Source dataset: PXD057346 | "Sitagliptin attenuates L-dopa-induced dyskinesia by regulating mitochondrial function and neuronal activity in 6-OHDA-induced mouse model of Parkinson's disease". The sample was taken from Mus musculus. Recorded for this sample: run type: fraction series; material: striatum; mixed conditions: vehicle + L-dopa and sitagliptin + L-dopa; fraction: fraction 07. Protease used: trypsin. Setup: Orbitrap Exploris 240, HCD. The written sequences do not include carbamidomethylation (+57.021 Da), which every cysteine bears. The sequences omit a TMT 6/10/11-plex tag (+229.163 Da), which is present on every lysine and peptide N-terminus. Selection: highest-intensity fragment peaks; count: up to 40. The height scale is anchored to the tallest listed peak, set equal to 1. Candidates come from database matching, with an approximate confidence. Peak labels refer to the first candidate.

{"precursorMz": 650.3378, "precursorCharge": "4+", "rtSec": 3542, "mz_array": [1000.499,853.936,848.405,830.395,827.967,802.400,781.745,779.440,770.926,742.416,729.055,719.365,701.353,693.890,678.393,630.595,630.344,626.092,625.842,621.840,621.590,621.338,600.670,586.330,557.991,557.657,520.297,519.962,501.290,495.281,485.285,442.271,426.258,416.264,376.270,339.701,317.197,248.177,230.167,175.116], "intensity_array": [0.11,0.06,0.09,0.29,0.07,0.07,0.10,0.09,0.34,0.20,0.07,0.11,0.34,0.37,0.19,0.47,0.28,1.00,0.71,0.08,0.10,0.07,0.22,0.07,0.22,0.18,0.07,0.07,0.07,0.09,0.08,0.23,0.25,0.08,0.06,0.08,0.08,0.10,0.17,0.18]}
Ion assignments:
y1 +R: 175.12
y6: 742.42
b3 +ASP: 485.29
b4 +T: 586.33
b5 +D: 701.35
b6 +E: 830.40
a6: 802.40
whole tag: 230.17
Proposed peptide: ASPTDELRQGCGELLIPPM[Oxidation]LR
Chance of being right: 90%
Other possibilities: none in contention
Formula: C108[13C]4H189N30[15N]O35S2
Calculated monoisotopic mass: 2597.3508 Da
Matched intensity: 19%
Cleavages seen: 6 of 20
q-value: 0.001
Neutral mass: 2597.322 Da
Residues the ladder does not order: A1-P3, L7-L15, I16-L20